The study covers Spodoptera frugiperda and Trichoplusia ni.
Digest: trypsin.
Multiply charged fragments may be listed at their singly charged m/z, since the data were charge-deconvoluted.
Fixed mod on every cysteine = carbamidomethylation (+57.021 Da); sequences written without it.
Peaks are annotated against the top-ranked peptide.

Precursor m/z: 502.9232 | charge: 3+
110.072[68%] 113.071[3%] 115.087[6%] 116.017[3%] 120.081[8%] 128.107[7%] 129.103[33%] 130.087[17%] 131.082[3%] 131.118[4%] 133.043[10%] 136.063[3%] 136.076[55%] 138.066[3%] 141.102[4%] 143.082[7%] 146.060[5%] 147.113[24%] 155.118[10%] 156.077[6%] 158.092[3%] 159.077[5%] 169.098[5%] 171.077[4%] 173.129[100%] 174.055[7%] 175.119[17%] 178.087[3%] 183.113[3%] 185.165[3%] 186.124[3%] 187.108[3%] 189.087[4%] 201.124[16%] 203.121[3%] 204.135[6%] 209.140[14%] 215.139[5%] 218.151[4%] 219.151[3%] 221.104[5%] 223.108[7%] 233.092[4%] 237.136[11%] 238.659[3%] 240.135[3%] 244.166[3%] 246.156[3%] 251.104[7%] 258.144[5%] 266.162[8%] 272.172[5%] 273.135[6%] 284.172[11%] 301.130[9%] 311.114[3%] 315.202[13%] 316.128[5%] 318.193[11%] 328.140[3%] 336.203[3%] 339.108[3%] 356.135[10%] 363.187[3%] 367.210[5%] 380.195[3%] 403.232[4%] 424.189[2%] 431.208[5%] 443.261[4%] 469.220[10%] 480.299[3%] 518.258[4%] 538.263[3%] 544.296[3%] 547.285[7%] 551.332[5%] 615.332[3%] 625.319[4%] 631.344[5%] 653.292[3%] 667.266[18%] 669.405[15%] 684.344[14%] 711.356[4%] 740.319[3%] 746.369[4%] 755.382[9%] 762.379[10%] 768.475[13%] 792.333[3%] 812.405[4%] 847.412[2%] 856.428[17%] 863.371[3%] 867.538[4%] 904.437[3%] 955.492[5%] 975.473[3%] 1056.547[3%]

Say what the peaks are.
147.113  y1
204.135  y2
547.285  y5
684.344  y6
755.382  y7
856.428  y8
955.492  y9
1056.547  y10
201.124  b2
129.103  y1-H2O
130.087  y1-NH3
186.124  y2-H2O
187.108  y2-NH3
183.113  b2-H2O
173.129  a2
171.077  internal ST-H2O
189.087  internal ST
223.108  internal YS-CO
233.092  internal YS-H2O
251.104  internal YS
110.072  imm H
136.076  imm Y

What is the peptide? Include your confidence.
SIYSTVTAHNTQGK
Chance of being right: 99%
Not ruled out: n/a

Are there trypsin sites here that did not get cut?
No missed cleavages.

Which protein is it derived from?
SFRICE_002195 (SFRICE_002195, A0A2H1VPH5, Spodoptera frugiperda), residues 328 to 341 (not unique: other genes encoding it, 1).

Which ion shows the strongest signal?
The peak at m/z 173.129 is a2: the first 2 residues (SI), charge 1+, minus CO.

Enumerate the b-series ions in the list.
b2.